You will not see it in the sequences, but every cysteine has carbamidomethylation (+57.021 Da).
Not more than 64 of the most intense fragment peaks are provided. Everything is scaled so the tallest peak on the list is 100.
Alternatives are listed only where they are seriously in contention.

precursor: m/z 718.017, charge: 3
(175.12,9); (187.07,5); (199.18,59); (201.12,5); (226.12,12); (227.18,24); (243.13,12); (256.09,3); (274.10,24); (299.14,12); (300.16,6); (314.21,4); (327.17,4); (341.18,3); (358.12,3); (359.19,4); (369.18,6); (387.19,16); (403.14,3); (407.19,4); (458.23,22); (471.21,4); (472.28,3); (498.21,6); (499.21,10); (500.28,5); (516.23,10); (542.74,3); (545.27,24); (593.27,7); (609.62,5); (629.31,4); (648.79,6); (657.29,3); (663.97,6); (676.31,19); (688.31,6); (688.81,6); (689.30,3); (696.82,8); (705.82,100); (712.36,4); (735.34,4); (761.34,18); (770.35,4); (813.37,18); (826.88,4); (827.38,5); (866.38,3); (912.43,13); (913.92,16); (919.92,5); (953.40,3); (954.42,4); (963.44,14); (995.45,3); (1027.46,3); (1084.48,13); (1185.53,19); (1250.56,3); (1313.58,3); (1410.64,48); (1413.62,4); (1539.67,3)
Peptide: ILSGELEPQTGDVHMSPGER
Match confidence: 99%
Modified residues: none
Elemental formula: C90H146N26O33S
Intensity explained: 81%
Backbone bonds with an ion: 15 of 19
Organism: Bacillus atrophaeus
Stretches of unproven order: G4-E5, P17-E19
What each peak is:
175.12 → y1
187.07 → internal GE
199.18 → a2
201.12 → internal LS
226.12 → internal PQ
227.18 → b2
243.13 → internal EL
256.09 → internal SGE-H2O
274.10 → internal SGE
300.16 → internal GEL
314.21 → b3
327.17 → internal PQT
387.19 → internal LSGE
407.19 → y7^2
458.23 → y4
499.21 → internal PQTGD
542.74 → y10^2
545.27 → y5
593.27 → y11^2
648.79 → y12-NH3^2
657.29 → y12^2
676.31 → y6
696.82 → y13-H2O^2
705.82 → y13^2
761.34 → y14-H2O^2
770.35 → y14^2
813.37 → y7
826.88 → y15^2
827.38 → y15^2 M+1
912.43 → y8
919.92 → y17^2
954.42 → y18-H2O^2
963.44 → y18^2
1027.46 → y9
1084.48 → y10
1185.53 → y11
1313.58 → y12
1410.64 → y13

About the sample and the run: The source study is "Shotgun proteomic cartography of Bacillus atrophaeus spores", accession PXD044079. Organism of origin: Bacillus atrophaeus ATCC 9372. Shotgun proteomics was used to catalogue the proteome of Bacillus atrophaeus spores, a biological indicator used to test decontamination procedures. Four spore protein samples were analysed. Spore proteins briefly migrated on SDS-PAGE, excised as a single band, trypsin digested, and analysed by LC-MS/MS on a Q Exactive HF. Recorded for this sample: strain: ATCC 9372; material: spores; extract: SDS-PAGE single band, trypsin digest. The proteins were cleaved with trypsin. Acquired on Q Exactive HF.